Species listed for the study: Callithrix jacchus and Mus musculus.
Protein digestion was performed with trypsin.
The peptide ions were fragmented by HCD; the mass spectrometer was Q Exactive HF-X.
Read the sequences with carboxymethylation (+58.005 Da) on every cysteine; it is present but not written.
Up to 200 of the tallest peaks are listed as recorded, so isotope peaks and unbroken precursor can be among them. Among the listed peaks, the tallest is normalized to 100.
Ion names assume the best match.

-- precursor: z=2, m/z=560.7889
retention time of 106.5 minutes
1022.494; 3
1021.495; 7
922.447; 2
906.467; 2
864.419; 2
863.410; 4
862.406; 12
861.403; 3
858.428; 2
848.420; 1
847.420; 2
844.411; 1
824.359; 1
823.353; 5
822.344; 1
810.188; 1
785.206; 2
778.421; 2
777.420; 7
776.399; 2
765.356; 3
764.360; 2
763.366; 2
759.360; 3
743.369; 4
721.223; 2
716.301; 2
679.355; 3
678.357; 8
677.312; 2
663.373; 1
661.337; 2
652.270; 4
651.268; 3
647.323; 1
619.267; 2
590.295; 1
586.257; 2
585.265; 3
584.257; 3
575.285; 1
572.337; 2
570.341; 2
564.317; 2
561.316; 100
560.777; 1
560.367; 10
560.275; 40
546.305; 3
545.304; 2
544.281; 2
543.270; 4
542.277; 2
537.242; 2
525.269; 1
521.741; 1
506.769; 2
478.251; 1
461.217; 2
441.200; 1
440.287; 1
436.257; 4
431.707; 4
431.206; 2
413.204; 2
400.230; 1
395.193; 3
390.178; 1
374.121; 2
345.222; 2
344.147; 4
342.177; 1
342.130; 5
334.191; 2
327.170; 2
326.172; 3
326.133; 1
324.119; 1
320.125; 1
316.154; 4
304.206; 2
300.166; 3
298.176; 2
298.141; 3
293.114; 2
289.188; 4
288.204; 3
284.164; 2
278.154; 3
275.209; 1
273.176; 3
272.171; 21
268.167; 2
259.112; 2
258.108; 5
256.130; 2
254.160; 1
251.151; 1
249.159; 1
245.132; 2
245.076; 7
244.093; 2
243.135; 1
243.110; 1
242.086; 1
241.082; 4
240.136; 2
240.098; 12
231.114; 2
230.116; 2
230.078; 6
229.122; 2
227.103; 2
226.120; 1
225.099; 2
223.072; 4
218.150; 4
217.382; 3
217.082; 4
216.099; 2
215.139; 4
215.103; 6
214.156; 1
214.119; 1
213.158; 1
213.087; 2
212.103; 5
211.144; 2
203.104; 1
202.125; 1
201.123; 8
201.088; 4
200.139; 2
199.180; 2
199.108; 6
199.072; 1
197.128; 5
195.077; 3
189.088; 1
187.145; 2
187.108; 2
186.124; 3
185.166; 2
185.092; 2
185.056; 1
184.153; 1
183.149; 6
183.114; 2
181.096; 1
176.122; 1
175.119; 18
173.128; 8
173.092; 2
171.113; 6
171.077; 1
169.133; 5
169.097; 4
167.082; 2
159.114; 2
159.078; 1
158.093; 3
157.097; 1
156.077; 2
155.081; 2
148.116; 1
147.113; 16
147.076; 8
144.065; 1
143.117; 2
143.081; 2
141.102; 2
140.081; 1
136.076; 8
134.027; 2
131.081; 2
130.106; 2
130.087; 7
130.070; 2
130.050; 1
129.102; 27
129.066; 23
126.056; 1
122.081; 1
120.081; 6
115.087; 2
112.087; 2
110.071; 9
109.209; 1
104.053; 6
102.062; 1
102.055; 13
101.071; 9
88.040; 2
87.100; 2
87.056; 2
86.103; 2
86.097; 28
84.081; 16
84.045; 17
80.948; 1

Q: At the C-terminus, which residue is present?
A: Residue: lysine (K).

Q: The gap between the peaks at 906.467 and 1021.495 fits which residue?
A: Here the gap is 115.028, a match for asparagine (N) with deamidation with its residue mass of 115.027.

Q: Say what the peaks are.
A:
147.113  y1
218.150  y2
289.188  y3
436.257  y4
564.317  y5
678.357  y6
777.420  y7
906.467  y8
1021.495  y9
215.103  b2
344.147  b3
129.102  y1-H2O
130.087  y1-NH3
200.139  y2-H2O
201.123  y2-NH3
661.337  y6-NH3
326.133  b3-H2O
187.108  a2
316.154  a3
84.045  imm E-H2O
84.081  imm K-NH3
87.056  imm N
101.071  imm Q
102.055  imm E
120.081  imm F
148.116  y1 M+1
202.125  y2-NH3 M+1
679.355  y6 M+1
778.421  y7 M+1
1022.494  y9 M+1

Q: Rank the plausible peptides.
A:
  VN(deam)EVNQFAAK: almost certain, 99%